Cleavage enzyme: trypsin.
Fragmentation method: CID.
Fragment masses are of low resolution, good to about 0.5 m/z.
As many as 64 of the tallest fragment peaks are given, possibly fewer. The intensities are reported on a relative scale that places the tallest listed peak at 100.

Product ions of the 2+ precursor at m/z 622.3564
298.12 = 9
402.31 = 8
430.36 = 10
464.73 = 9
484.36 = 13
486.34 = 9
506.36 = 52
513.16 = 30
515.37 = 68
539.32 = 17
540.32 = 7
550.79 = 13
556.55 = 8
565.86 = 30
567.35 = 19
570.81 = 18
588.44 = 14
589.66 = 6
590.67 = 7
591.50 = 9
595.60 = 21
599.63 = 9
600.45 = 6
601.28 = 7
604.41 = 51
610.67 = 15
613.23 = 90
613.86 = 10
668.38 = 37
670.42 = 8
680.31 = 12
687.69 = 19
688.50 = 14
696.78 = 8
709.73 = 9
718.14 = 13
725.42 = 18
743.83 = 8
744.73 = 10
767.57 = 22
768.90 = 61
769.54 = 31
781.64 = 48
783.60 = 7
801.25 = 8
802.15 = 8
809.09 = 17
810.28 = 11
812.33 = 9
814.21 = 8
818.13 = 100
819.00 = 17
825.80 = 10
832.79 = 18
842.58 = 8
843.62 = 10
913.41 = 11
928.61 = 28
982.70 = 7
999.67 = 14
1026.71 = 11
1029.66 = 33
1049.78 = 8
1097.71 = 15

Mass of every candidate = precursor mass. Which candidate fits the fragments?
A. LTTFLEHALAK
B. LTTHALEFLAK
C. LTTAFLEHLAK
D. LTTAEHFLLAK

A
Number of matched b and y ions: 13 for A, 8 for B, 8 for C and 9 for D.

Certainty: 0.99
Fragment annotation: 298.12 -> b3-H2O; 402.31 -> y4; 515.37 -> y9 2+; 539.32 -> y5; 540.32 -> y5 iso1; 565.86 -> y10 2+; 613.23 -> precursor-H2O 2+; 668.38 -> y6; 781.64 -> y7; 842.58 -> b7; 913.41 -> b8; 928.61 -> y8; 1026.71 -> b9; 1029.66 -> y9; 1097.71 -> b10